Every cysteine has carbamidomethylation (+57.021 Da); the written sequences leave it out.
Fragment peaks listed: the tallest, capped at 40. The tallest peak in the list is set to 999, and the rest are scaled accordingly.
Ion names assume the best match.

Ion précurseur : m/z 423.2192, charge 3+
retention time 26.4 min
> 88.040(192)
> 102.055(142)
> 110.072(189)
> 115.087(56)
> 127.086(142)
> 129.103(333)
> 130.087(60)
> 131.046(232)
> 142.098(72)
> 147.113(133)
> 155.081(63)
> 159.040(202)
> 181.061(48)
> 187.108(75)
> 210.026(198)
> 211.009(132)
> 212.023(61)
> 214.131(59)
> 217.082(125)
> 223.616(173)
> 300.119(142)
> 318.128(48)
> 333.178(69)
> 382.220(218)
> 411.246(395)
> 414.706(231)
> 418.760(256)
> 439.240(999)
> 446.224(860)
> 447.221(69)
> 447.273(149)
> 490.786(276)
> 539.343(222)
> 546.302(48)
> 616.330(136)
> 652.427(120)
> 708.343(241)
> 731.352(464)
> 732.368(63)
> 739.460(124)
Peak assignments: 129.103 [y1-H2O], 490.786 [y9 2+], 418.760 [y7 2+], 131.046 [a1], 539.343 [y4], 159.040 [b1], 88.040 [imm(D)], 110.072 [imm(H)], 447.273 [y8 2+], 102.055 [imm(E)], 147.113 [y1], 739.460 [y6], 652.427 [y5], 130.087 [y1-NH3], 546.302 [y10-H2O 2+]
Putative IDs:
- [Carbamyl]-DESGPSIVHRK (99%)
Mods: carbamylation on the N-terminus | Calculated monoisotopic mass: 1266.6317 Da | Backbone bonds with an ion: 8 of 10 | Observed mass: 1266.636 Da | Residues whose order the peaks leave open: V8-R10

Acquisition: Organism(s): Homo sapiens. Conditions of this sample: material: lung tissue; clinical group: lung adenocarcinoma tumor; method: nanoLC-MS/MS, Q Exactive Plus, data-dependent, label-free. Ion dissociation was performed by HCD.